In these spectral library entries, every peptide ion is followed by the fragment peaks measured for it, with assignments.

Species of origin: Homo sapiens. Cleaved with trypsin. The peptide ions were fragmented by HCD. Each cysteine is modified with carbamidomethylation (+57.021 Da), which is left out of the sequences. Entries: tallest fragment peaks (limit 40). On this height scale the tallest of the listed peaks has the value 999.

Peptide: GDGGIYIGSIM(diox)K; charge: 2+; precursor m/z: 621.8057
120.081 34
127.050 57
129.102 49 y1-H2O
136.076 55 imm. Y
145.061 29 a2
147.113 36 y1
173.056 66 b2
200.139 42
228.134 59 GGI internal
230.077 65 b3
241.093 94
249.160 43 IY-CO internal
269.088 195 b4-H2O
277.154 41 IY internal
287.098 205 b4
310.143 190 y2
337.151 29
354.177 123
355.160 34
363.203 31
372.187 284 a5
382.172 82 b5-H2O
391.197 41 GGIY internal
400.182 104 b5
421.174 36 GSIM(diox) internal
423.226 79 y3
510.258 87 y4
517.239 30
535.250 66 a6
545.236 45 b6-H2O
549.270 35 y5-H2O
563.246 53 b6
567.280 651 y5
648.336 42
680.364 386 y6
747.838 33
843.428 999 y7
956.512 85 y8
1013.535 46 y9
1070.553 54 y10
Probability correct: 90%

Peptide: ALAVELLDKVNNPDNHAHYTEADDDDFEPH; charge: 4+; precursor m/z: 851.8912
110.071 113 imm. H
120.081 88 imm. F
129.102 101
143.118 147 AV-CO internal
156.077 242 y1
157.134 784 a2
171.113 122 AV internal
185.129 861 b2
229.119 71 VE internal
235.119 229 y2-H2O
243.134 72 EL internal
244.129 62 DK internal
253.130 999 y2
256.166 466 b3
300.156 125 AVE internal
327.240 78 a4
342.203 57 VEL internal
355.235 83 b4
382.175 62 y3
413.241 67 LAVE internal
644.269 74 y5
974.435 85 y25 3+
989.354 80 y8
1017.448 126 y26 3+
1018.095 113
1050.459 66 y27 3+
1060.366 62 y9
1062.911 149 y18 2+
1068.472 72
1074.152 104 y28 3+
1176.955 64 y20 2+
1177.449 104 y20 2+ isotope
1226.499 58 y21 2+
1226.986 92
1290.468 88 y11
1335.583 60
1348.566 94
1453.519 74 y12
1485.127 86
1591.630 62
Probability correct: 99%

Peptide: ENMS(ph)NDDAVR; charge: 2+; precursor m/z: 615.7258
102.055 449 a1
104.053 488 imm. M
175.119 541 y1
181.061 120
199.071 196
209.057 105
216.098 164 a2
226.082 426 b2-H2O
244.093 447 b2
274.187 181 y2
345.224 476 y3
426.143 108
436.683 99
445.195 252 y8-H3PO4 2+
460.252 407 y4
463.193 91
478.140 121
485.191 317
495.166 88
502.217 108 y9-H3PO4 2+
507.699 141
531.704 96
540.224 87
540.706 395
549.219 474
549.712 101
558.224 177
575.278 503 y5
585.262 114
689.321 345 y6
736.192 88
741.319 87
758.344 853 y7-H3PO4
786.338 456
856.318 253 y7
872.363 86
889.383 999 y8-H3PO4
899.373 93
986.404 95
1014.396 373
Probability correct: 99%